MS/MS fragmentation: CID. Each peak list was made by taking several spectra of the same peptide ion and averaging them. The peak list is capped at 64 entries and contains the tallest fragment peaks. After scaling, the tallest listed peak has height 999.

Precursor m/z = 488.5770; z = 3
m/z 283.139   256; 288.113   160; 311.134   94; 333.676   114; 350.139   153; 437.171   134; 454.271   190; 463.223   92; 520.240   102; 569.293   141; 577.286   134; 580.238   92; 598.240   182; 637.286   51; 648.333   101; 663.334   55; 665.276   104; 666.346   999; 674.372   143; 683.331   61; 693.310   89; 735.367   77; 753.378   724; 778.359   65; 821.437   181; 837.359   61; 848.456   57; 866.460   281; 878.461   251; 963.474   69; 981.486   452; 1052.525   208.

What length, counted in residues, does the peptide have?
Residue count: 13.

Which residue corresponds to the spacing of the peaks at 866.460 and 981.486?
The interval measures 115.026 and matches aspartate (D), residue mass 115.027.

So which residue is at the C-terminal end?
K, lysine.

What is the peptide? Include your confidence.
YFTADLSPDHIGK [confident, 99%]

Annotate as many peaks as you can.
666.346 (y6), 753.378 (y7), 981.486 (y9), 866.460 (y8), 283.139 (a2), 1052.525 (y10), 454.271 (y4), 598.240 (b5), 288.113 (internal TAD), 350.139 (internal PDH), 569.293 (y5), 437.171 (internal SPDH), 577.286 (y11^2), 333.676 (y6^2), 520.240 (internal PDHIG), 648.333 (y6-H2O), 311.134 (b2), 463.223 (internal PDHI), 693.310 (b6-H2O), 735.367 (y7-H2O), 963.474 (y9-H2O), 848.456 (y8-H2O)

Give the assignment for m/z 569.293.
That's y5 at m/z 569.293, in other words the last 5 residues (DHIGK), charge 1+.

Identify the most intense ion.
Ion: y6. m/z: 666.346. Corresponds to the last 6 residues (PDHIGK), charge 1+.

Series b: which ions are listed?
b2 and b5.

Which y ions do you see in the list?
y4, y5, y6, y7, y8, y9, y10 and y11.